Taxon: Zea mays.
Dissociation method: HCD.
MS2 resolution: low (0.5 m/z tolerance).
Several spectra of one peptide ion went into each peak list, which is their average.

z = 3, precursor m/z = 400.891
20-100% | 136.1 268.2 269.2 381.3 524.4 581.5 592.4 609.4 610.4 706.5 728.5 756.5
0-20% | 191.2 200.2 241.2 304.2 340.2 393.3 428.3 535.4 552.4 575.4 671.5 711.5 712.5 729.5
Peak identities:
y5: 592.4
y7 +GG: 706.5
b5: 552.4
b6 +G: 609.4
b7 +F: 756.5
y4-NH3: 428.3
y5-NH3: 575.4
y8-H2O^2: 393.3
b3-NH3: 381.3
b5-NH3: 535.4
b6 iso1: 610.4
Suggested sequence: QRLPGGFAAQR
Conf.: high, 90%
Modified residues: none | Chemical formula: C52H85N19O14 | Theoretical neutral mass: 1199.6523 Da